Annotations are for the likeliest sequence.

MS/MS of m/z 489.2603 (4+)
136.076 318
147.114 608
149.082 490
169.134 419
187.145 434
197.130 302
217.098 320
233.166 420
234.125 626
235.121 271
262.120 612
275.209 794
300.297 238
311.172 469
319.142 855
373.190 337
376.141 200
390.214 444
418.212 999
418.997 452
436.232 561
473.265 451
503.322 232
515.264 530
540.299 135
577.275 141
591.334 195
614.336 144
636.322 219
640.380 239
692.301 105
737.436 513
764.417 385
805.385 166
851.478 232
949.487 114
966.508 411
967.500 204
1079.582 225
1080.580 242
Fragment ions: 147.11 y(1), 275.21 y(2), 503.32 y(4), 640.38 y(5), 737.44 y(6), 851.48 y(7), 966.51 y(8), 1079.58 y(9), 540.30 y(9)^2, 262.12 b(2), 319.14 b(3), 418.21 b(4), 515.26 b(5), 614.34 b(6), 949.49 y(8)-NH3, 234.13 a(2), 390.21 a(4), 169.13 internal-VP-CO, 197.13 internal-VP, 235.12 internal-PH, 311.17 internal-PVN, 1080.58 y(9) M+1
Proposed peptide: FNGVPVNFLDNPHIDKK, 0.99
Mods: none
Error: +0.6 ppm
Matched intensity: 63%
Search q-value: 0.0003
From protein: RNA-binding protein, putative (PF3D7_1330800, Q8IE18)
Protein positions: 417-433
Taxon: Plasmodium falciparum
Precursor neutral mass: 1953.012 Da
Residues the ladder does not order: F1-N2, N7-F8, I14-D15

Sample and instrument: Species sampled: Plasmodium falciparum 3D7. Digestion was done with trypsin. Mass spectrometer: Q Exactive HF-X. Fragmentation method: HCD.